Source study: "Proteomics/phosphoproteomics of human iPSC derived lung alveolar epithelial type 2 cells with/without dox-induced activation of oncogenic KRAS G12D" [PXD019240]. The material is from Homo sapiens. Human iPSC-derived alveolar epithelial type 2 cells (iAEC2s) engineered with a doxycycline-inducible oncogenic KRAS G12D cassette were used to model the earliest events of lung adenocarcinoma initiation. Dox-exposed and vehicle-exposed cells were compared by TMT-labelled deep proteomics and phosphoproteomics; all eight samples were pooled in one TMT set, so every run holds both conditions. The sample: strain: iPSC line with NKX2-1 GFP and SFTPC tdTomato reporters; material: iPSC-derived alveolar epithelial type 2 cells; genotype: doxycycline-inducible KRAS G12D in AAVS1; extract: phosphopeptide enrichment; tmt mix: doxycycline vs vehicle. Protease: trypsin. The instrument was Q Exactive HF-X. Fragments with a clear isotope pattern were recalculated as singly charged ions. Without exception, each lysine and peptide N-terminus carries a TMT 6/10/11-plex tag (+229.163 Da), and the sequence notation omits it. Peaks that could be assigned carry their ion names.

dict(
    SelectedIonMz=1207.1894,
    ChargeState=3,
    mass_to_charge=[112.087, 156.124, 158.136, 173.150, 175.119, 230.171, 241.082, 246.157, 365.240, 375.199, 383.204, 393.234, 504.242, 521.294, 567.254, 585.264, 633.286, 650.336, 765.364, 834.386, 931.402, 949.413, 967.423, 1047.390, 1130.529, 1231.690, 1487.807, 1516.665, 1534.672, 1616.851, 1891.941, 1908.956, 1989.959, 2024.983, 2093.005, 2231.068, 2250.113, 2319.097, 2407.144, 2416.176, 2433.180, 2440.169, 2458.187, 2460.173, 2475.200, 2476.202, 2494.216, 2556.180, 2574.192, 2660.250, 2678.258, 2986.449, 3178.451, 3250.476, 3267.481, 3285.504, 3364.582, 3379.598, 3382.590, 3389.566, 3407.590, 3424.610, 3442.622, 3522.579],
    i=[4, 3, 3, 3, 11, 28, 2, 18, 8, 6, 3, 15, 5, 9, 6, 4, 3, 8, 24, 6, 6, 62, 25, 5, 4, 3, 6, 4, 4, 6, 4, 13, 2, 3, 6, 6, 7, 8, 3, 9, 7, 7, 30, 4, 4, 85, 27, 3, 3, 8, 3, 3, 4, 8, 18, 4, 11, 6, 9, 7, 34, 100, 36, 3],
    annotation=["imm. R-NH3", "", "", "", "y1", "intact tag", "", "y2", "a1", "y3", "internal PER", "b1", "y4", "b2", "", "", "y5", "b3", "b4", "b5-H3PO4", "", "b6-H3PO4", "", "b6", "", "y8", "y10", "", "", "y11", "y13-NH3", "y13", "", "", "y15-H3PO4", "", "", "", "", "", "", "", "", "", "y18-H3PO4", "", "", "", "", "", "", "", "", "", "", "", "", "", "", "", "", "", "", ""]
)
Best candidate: YQEDS(ph)DPERS(ph)DYEEQQLQKEEEAR (high)
PTMs: phosphorylation on S5 and phosphorylation on S10 | Chemical formula: C139[13C]8H227N37[15N]2O63P2 | Precursor error: +0.6 ppm | Backbone bonds with an ion: 14 of 23 | Organism: Homo sapiens | Measured neutral mass: 3618.546 Da | Order taken from the database: S5-D6, P7-D11, Y12-E13, L17-K19